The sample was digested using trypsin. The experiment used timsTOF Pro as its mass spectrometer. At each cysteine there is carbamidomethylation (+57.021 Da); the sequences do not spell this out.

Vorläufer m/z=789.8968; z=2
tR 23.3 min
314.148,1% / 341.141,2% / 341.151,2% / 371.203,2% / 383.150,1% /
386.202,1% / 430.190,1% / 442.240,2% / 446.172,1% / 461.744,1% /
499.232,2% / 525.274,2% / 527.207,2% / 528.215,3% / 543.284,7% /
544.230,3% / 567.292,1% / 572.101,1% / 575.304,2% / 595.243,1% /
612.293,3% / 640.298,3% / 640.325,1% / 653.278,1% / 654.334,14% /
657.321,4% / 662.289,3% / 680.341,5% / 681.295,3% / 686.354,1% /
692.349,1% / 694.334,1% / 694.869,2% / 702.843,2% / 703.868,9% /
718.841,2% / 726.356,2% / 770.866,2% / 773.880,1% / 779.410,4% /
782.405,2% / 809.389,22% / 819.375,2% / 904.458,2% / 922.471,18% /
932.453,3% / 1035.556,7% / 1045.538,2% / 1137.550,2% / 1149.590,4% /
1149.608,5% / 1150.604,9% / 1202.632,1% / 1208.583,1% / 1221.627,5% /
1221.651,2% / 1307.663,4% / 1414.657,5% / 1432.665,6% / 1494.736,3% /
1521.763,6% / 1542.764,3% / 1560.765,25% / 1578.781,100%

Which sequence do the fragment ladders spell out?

The precursor sits at m/z 789.8968 with charge 2+, so the neutral mass is 1577.779 Da.

y series, read from the C-terminus, beginning at water plus a proton (19.018):
y? 371.203: +352.185 = an unread stretch
y? 442.240: +71.037 = A
y? 543.284: +101.044 = T
y? 680.341: +137.057 = H
y? 809.389: +129.048 = E
y? 922.471: +113.082 = L/I
y? 1035.556: +113.085 = L/I
y? 1149.608: +114.052 = N
y? 1307.663: +158.055 = a gap that may be A + S, or G + T (this step gives no order)
y? 1521.763: +214.100 = a gap that may be D + V (this step gives no order)
Step from the final y ion to the whole peptide (MH+): 57.02 = G

The b series is read from the N-terminus and starts from a proton (1.007):
b? 430.190: +429.183 = an unread stretch
b? 544.230: +114.040 = N
b? 657.321: +113.091 = L/I
b? 1137.550: +480.229 = an unread stretch
b? 1208.583: +71.033 = A
b? 1432.665: +224.082 = a gap that may be H + S (this step gives no order)
Gap between the last b ion and the whole peptide (MH+, less water): 128.11 = K

So far the sequence reads G(214.100 Da)(158.055 Da)NLLEHTA(224.082 Da)K, with masses in place of the unread parts. I and L are not distinguished.

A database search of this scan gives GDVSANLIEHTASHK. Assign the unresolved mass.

214.100 Da is DV, whose residues add up to 214.095.
158.055 Da is SA, whose residues add up to 158.069.
224.082 Da is SH, whose residues add up to 224.091.
Total: 1577.780 Da calculated, 1577.779 Da from the precursor.

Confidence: confident, 99%
Assignments: 371.203 -> y3; 442.240 -> y4; 543.284 -> y5; 680.341 -> y6; 809.389 -> y7; 922.471 -> y8; 461.744 -> y8++; 1035.556 -> y9; 1149.608 -> y10; 575.304 -> y10++; 1307.663 -> y12; 654.334 -> y12++; 703.868 -> y13++; 1521.763 -> y14; 430.190 -> b5; 544.230 -> b6; 657.321 -> b7; 1137.550 -> b11; 1208.583 -> b12; 1432.665 -> b14; 525.274 -> y5-H2O; 904.458 -> y8-H2O; 1202.632 -> y11-H2O; 694.869 -> y13-H2O++; 341.141 -> b4-H2O; 527.207 -> b6-NH3; 640.298 -> b7-NH3; 1414.657 -> b14-H2O; 1578.781 -> precursor; 386.202 -> SANL internal